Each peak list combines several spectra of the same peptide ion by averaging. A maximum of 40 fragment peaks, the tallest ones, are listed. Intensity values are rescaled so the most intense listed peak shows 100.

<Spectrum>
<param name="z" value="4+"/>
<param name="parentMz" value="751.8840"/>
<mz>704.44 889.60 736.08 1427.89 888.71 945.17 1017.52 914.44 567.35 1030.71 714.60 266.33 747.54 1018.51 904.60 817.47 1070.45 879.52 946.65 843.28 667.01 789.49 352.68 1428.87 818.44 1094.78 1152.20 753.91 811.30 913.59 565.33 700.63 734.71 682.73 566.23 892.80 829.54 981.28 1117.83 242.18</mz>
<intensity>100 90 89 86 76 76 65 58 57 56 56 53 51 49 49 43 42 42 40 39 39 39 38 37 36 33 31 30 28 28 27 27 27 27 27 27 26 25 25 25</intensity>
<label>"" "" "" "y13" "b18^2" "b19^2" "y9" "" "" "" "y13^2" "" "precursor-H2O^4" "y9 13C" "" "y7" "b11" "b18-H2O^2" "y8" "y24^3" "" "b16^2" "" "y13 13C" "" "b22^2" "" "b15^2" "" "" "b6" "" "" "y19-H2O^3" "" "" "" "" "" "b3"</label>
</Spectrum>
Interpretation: AAVVHSGGM(+15.99)DEVSLHAPTIVAEL(+6.02)HDGEIK [highly likely, 90%]
Mods: oxidation on M9 and a heavy SILAC label on L23
Molecular formula: C123[13C]6H208N36O44S
Theoretical neutral mass: 3003.5067 Da
Matched intensity: 49%
Bonds covered: 11 of 28
Protein: Bifunctional protein TrpGD (trpGD, P00904)
Protein positions: 413-441
Residues the ladder does not order: A1-V3, V4-H5, G7-E11, V12-H15, P17-T18, L23-K29

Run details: The sample was prepared from Escherichia coli. Tandem mass spectra were obtained by HCD. Fragment masses are of low resolution, good to about 0.5 m/z.